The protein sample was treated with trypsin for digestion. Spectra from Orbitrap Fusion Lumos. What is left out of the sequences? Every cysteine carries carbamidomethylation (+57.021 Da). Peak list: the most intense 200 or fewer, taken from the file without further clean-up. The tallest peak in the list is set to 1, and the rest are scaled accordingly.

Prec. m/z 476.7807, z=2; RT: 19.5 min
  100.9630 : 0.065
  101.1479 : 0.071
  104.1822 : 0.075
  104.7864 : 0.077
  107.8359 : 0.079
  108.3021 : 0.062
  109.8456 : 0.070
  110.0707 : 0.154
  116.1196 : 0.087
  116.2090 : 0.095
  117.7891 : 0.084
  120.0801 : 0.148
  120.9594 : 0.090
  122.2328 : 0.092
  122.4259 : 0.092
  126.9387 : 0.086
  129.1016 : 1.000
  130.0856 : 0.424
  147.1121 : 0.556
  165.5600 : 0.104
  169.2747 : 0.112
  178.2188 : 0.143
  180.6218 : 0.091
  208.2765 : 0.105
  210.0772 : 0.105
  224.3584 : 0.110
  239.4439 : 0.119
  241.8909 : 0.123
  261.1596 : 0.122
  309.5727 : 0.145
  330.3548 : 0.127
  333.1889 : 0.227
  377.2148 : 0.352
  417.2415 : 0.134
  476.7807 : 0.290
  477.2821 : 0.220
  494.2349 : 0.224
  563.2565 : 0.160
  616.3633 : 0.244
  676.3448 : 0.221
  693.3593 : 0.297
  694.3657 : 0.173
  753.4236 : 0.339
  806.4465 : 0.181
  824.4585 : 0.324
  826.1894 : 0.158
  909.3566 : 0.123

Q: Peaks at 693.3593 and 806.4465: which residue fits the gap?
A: The gap amounts to 113.0872; the matching residue is leucine or isoleucine (L/I) at residue mass 113.0841.

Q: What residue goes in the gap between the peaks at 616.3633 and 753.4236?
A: Gap: 137.0603 | Match: histidine (H) | Residue mass: 137.0589

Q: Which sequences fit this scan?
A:
- KAHENLLK [high]

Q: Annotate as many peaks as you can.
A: 110.0707 (immonium H); 129.1016 (y1-H2O); 130.0856 (y1-NH3); 147.1121 (y1); 377.2148 (y6^2+); 476.7807 (parent^2+); 477.2821 (parent^2+ 13C); 494.2349 (int HENL); 563.2565 (b5-NH3); 616.3633 (y5); 676.3448 (b6-NH3); 693.3593 (b6); 694.3657 (b6 13C); 753.4236 (y6); 806.4465 (b7); 824.4585 (y7)

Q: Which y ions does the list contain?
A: y1, y5, y6 and y7.

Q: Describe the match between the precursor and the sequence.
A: The calculated m/z comes out at 476.7824, for an error of -3.5 ppm.

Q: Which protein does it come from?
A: ATP-dependent 6-phosphofructokinase (pfkA, A5FB25), residues 88 to 95.